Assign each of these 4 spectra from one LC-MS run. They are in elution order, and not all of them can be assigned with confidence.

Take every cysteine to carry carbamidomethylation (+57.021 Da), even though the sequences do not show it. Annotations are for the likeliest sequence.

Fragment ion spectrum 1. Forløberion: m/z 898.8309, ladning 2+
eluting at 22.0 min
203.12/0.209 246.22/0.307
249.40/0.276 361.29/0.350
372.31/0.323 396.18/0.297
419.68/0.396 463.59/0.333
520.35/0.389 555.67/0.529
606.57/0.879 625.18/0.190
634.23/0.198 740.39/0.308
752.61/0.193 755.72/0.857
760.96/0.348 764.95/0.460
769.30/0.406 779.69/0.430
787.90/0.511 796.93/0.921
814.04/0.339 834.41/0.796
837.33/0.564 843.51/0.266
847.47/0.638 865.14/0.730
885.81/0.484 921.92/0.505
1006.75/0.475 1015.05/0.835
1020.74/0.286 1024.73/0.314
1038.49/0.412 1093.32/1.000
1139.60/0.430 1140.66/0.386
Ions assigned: no ion series assigned
Call: no confident match

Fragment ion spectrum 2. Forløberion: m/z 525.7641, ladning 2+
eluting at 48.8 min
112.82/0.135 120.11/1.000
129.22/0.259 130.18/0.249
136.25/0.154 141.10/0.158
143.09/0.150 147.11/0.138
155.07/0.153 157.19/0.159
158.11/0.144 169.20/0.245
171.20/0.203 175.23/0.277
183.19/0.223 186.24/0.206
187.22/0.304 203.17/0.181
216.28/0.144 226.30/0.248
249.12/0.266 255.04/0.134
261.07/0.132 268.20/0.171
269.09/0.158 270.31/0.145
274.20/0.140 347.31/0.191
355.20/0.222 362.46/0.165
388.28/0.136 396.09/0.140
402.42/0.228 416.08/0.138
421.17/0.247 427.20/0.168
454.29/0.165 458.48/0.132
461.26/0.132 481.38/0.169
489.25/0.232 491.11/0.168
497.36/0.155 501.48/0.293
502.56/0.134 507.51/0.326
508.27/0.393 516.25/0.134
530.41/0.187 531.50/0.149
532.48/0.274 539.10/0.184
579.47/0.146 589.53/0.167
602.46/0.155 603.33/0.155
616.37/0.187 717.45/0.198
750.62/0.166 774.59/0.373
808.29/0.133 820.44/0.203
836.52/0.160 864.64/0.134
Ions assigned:
175.23 → y1+ +R
274.20 → y2+ +V
402.42 → y3+ +Q
501.48 → y4+ +V
616.37 → y5+ +D
717.45 → y6+ +T
864.64 → y7+ +F
187.22 → b2+ +EG
157.19 → y1-H2O+
169.20 → b2-H2O+
120.11 → imm(F)
502.56 → y4+ 13C
Call: EGFTDVQVR
Match confidence: firm
Next best: nothing close
Mass error: -0.5 ppm; Taxon: Deinococcus radiodurans

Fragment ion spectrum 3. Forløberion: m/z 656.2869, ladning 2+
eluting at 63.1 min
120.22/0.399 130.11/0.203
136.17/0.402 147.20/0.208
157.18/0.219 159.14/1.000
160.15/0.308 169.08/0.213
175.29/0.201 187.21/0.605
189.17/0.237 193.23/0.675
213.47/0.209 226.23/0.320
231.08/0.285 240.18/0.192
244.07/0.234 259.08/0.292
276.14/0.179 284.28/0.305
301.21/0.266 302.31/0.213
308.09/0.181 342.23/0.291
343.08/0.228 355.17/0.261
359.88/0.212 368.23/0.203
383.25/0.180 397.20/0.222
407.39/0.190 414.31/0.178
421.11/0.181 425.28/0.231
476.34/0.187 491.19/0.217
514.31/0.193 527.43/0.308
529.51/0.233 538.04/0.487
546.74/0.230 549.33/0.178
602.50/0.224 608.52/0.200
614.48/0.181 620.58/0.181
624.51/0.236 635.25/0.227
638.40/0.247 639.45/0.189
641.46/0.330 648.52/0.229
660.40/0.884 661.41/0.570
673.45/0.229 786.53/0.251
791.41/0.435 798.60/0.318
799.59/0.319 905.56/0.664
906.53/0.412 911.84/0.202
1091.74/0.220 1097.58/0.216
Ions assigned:
147.20 → y1+ +K
660.40 → y6+
791.41 → y7+ +M
905.56 → y8+ +N
1091.74 → y9+ +W
407.39 → b3+ +GYW
130.11 → y1-NH3+
301.21 → y3-H2O+
635.25 → b5-NH3+
193.23 → a2+
136.17 → imm(Y)
159.14 → imm(W)
906.53 → y8+ 13C
Call: GYWNMPDETAK
Match confidence: fair
Next best: nothing close

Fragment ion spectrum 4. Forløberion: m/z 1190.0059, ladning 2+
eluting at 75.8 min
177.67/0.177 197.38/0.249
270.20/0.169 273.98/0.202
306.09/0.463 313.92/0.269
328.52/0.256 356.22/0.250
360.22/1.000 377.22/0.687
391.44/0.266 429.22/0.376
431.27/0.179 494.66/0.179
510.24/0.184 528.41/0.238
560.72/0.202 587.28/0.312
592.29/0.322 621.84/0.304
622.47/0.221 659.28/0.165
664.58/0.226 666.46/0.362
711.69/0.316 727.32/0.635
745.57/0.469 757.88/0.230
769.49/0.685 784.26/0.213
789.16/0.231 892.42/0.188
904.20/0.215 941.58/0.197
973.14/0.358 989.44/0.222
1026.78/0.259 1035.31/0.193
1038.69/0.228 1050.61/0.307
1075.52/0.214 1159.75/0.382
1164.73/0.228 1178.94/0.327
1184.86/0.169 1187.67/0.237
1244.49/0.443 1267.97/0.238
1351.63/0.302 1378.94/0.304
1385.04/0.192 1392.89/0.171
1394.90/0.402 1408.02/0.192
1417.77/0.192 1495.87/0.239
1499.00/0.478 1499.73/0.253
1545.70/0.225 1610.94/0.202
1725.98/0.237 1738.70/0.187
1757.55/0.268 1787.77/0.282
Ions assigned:
306.09 → y2+ +MR
377.22 → y3+ +A
666.46 → y6+ +M[+15.9949]AA
1187.67 → y11+
1244.49 → y12+ +G
1787.77 → y17+
592.29 → b5+
431.27 → y4-NH3+
360.22 → b3-H2O+
Call: YTLVDPQGNFGSM[+15.9949]DGDM[+15.9949]AAAMR
Match confidence: good
Next best: nothing close
Mass error: -0.2 ppm; Taxon: Deinococcus radiodurans

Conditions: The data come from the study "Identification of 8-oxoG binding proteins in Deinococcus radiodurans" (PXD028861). The sample was prepared from Deinococcus radiodurans R1 = ATCC 13939 = DSM 20539. Sample conditions: strain: R1 (ATCC 13939); material: whole-cell lysate; genotype: wild type; treatment: 8-oxoG-modified RNA bait; medium: TGY; time: harvested at OD600 0.8; extract: RNA affinity pull-down eluate. Cleaved with trypsin. Dissociation method: HCD. Fragment m/z values are accurate only to about 0.5.